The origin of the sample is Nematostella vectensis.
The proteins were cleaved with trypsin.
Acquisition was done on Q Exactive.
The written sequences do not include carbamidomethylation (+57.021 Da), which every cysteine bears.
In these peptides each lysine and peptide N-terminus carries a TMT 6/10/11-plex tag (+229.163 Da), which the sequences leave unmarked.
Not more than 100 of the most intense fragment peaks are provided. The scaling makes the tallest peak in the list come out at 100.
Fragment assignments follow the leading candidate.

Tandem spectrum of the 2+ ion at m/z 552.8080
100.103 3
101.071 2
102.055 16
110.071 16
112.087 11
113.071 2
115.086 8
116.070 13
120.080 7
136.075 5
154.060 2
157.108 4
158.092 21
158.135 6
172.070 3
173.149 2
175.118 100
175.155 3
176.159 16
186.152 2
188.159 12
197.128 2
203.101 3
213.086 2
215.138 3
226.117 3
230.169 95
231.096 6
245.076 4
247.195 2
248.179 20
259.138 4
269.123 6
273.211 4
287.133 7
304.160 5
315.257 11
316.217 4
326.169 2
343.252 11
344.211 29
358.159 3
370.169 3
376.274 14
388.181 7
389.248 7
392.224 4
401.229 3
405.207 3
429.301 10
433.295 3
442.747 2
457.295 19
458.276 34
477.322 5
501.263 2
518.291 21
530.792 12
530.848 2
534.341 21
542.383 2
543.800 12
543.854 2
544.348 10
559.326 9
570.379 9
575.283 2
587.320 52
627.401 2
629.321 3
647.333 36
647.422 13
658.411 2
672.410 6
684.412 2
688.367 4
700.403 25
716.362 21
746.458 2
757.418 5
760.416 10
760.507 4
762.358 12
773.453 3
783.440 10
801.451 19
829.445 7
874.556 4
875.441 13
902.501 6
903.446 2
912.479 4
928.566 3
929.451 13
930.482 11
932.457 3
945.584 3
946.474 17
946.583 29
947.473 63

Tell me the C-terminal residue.
Arginine (R)

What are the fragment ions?
175.118: y1, 230.169: intact tag, 587.320: b3, 647.333: y5, 458.276: b2, 700.403: b4, 518.291: y4, 158.092: y1-17, 801.451: b5, 102.055: Imm-E, 762.358: y6, 543.800: precursor-18^2+, 343.252: b1, 315.257: a1, 112.087: Imm-R-17, 783.440: b5-18, 559.326: a3, 388.181: y3-17, 287.133: y2-17, 672.410: a4, 304.160: y2, 157.108: y1-18, 912.479: b6-18, 358.159: int DEL, 405.207: y3, 773.453: a5, 629.321: y5-18, 501.263: y4-17

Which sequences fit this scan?
LDELTER [99%]